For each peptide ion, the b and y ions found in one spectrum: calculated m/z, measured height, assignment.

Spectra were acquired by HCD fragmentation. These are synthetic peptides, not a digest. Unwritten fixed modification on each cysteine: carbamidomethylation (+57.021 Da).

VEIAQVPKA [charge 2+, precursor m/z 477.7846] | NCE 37
855.49 5 (y8)
726.45 14 (y7)
613.37 16 (y6)
542.33 4 (y5)
541.30 4 (b5)
414.27 12 (y4)
413.24 2 (b4)
342.20 4 (b3)
315.20 100 (y3)
229.12 49 (b2)
218.15 12 (y2)

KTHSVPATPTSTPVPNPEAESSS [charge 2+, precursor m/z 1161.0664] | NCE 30
1499.69 4 (y15)
1404.75 39 (b14)
1214.55 4 (y12)
1208.63 22 (b12)
1113.51 25 (y11)
1108.55 4 (b22^2)
1107.58 6 (b11)
1065.03 8 (b21^2)
1021.51 16 (b20^2)
1020.55 6 (b10)
1016.45 2 (y10)
956.99 12 (b19^2)
921.47 16 (b18^2)
917.38 100 (y9)
822.45 45 (b8)
820.33 4 (y8)
808.43 10 (b16^2)
751.40 2 (b15^2)
721.40 12 (b7)
706.29 82 (y7)
702.88 6 (b14^2)
650.36 2 (b6)
553.31 80 (b5)
480.19 4 (y5)
454.24 4 (b4)
367.21 6 (b3)
230.15 2 (b2)

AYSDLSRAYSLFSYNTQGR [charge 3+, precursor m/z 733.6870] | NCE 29
1461.70 3 (b13)
1374.67 6 (b12)
1227.60 31 (b11)
1172.57 7 (y10)
1114.52 22 (b10)
1085.54 5 (y9)
1064.51 4 (y18^2)
1027.48 10 (b9)
982.98 97 (y17^2)
972.45 46 (y8)
939.46 16 (y16^2)
920.43 1 (b16^2)
881.95 14 (y15^2)
864.42 9 (b8)
825.38 100 (y7)
793.38 8 (b7)
781.89 3 (y13^2)
738.35 44 (y6)
731.35 2 (b13^2)
687.84 2 (b12^2)
614.30 3 (b11^2)
575.29 47 (y5)
557.76 9 (b10^2)
550.25 3 (b5)
543.27 1 (y9^2)
514.25 3 (b9^2)
486.73 8 (y8^2)
461.25 21 (y4)
437.17 3 (b4)
432.71 2 (b8^2)
413.20 3 (y7^2)
397.20 3 (b7^2)
369.68 4 (y6^2)
360.20 9 (y3)
322.14 6 (b3)
235.11 31 (b2)
232.14 10 (y2)
175.12 3 (y1)